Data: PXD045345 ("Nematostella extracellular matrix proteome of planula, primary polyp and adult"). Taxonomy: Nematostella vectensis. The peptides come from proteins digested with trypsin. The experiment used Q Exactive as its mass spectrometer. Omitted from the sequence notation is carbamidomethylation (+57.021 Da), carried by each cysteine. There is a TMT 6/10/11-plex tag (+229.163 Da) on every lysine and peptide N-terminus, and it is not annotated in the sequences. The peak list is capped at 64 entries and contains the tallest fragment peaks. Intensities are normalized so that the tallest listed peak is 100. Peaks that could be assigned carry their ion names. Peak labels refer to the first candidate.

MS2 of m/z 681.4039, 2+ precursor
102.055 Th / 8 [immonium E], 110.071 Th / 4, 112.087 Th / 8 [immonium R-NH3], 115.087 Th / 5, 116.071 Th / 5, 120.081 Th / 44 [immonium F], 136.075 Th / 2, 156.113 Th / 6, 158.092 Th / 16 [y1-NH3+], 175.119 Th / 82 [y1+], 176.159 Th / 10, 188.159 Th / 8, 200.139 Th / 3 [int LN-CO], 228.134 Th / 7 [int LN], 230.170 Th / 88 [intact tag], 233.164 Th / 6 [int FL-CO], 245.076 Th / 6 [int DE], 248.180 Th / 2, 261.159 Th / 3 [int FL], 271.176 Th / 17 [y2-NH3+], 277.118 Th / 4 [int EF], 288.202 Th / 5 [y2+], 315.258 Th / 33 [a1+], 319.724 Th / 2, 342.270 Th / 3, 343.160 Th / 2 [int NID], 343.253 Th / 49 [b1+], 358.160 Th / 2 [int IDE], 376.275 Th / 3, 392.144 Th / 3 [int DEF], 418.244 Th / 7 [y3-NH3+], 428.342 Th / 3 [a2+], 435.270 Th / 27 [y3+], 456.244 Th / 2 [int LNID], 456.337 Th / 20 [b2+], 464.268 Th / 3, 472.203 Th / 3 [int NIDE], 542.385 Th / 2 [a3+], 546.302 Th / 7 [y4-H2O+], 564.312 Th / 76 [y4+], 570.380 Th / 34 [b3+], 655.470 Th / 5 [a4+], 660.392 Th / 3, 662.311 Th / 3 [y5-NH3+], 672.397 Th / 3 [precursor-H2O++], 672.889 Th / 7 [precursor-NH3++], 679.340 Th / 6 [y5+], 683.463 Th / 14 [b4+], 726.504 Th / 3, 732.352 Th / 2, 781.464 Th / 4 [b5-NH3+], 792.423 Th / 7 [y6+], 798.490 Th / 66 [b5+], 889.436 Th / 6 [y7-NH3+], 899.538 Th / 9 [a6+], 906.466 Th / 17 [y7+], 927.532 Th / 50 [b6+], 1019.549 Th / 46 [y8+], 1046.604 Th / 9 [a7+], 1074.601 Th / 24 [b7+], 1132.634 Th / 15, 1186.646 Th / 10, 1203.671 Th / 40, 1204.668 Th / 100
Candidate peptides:
* ILNIDEFLR [very high, 99%]
Modifications: only the fixed ones; Calculated monoisotopic mass: 1360.7917 Da; Precursor mass error: +1.1 ppm; Cleavages seen: 8 of 8; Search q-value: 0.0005; Species: Nematostella vectensis; Neutral mass: 1360.793 Da; Stretches of unproven order: none